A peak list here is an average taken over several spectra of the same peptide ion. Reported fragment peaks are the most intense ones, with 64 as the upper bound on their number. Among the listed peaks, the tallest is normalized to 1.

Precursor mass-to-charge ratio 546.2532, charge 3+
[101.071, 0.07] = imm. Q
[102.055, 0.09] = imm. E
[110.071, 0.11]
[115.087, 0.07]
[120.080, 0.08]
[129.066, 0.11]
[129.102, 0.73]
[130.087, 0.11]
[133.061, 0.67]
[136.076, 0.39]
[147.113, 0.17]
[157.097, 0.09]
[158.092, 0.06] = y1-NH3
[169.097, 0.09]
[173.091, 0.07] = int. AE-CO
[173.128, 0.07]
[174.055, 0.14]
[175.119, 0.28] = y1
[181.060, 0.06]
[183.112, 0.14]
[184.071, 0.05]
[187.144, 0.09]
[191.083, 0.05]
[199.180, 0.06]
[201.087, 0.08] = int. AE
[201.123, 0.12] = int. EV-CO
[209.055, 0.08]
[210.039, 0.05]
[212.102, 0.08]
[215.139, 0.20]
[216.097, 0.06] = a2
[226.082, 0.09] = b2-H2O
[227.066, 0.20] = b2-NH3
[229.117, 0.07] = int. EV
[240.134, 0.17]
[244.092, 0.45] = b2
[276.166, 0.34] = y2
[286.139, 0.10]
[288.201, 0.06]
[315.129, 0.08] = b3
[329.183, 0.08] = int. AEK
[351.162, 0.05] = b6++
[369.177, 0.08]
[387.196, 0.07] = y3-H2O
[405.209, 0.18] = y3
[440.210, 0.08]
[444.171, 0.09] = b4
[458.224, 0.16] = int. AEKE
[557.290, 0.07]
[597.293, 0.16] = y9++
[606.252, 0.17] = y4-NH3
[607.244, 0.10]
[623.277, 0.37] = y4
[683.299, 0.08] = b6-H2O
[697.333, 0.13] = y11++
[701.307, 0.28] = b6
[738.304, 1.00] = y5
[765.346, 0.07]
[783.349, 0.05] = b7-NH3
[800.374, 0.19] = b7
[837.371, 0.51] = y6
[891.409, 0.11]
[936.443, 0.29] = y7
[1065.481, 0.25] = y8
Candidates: {"DQAEKEVVDW[+31.9898]ETR": "99%"}
Modified residues: dioxidation on W10; Matched intensity: 57%; Backbone bonds with an ion: 11 of 12; Order not shown by the fragments: D1-Q2

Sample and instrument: Taxonomy: Escherichia coli. Fragment ions were generated by HCD.